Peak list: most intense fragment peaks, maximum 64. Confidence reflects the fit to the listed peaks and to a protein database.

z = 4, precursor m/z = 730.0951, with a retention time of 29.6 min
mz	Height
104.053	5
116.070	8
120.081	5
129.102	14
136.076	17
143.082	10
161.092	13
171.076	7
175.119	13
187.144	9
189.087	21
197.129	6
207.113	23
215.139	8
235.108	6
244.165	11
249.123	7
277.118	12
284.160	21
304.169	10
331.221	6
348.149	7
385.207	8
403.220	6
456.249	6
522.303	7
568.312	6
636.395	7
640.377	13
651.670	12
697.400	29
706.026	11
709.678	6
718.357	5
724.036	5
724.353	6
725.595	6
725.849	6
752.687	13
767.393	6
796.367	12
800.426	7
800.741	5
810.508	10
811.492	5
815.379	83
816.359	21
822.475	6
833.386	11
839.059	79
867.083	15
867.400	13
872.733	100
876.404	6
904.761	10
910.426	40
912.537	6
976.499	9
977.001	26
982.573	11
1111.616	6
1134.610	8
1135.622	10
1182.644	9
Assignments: 104.053 M immonium | 120.081 F immonium | 161.092 a2 | 171.076 b2-18 | 175.119 y1 | 187.144 internal TL-28 | 189.087 b2 | 197.129 internal TL-18 | 215.139 internal TL | 249.123 internal EF-28 | 277.118 internal EF | 284.160 b3-18 | 304.169 y4^2 | 331.221 y2 | 385.207 b4-18 | 403.220 b4 | 456.249 b5-18 | 709.678 y17^3 | 725.595 precursor-18^4 | 725.849 precursor-17^4 | 752.687 y18^3 | 796.367 y19^3 | 815.379 y20^3 | 839.059 y21^3 | 872.733 y22^3 | 910.426 y23^3
Top hit: STLTAGMEEEEFRNAKAQAMDFERR (high)
Modified residues: none
Calculated monoisotopic mass: 2916.3494 Da
Precursor error: +0.6 ppm
Intensity explained: 56%
Bond coverage: 10 of 24
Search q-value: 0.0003
Organism: Akkermansia muciniphila

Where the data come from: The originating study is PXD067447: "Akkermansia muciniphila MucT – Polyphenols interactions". The analysed material came from Akkermansia muciniphila ATCC BAA-835. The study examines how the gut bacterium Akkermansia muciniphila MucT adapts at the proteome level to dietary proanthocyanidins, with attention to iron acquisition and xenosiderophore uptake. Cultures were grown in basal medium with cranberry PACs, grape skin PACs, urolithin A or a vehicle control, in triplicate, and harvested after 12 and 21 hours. Sample conditions: strain: MucT (ATCC BAA-835); material: cells; medium: basal medium; treatment: vehicle control; time: 21 h. Cleaved with trypsin. Note that the data were acquired on Orbitrap Exploris 480 with HCD fragmentation.